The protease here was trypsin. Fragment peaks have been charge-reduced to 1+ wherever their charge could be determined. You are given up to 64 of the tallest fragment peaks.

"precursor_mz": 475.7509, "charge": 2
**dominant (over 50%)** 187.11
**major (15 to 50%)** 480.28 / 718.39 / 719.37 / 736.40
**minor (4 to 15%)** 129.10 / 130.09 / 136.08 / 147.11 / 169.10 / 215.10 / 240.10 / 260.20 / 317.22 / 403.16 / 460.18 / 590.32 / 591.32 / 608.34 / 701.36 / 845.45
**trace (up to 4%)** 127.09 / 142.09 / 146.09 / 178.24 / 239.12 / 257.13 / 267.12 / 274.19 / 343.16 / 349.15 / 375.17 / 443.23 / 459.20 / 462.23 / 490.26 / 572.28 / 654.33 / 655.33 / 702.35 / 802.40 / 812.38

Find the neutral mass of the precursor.
First m/z − 1.00728, then × 2: 949.487 Da.

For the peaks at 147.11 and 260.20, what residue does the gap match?
The two peaks differ by 113.09; this matches leucine or isoleucine (L/I), residue mass 113.08.

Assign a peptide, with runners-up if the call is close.
DVQQYGLK 99%

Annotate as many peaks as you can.
187.11 [a2], 719.37 [y6-NH3], 736.40 [y6], 480.28 [y4], 317.22 [y3], 608.34 [y5], 215.10 [b2], 147.11 [y1], 591.32 [y5-NH3], 129.10 [y1-H2O], 130.09 [y1-NH3], 136.08 [imm Y], 260.20 [y2], 257.13 [QQ internal], 343.16 [b3], 349.15 [QYG internal], 462.23 [QYGL internal]

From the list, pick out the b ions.
b2 and b3.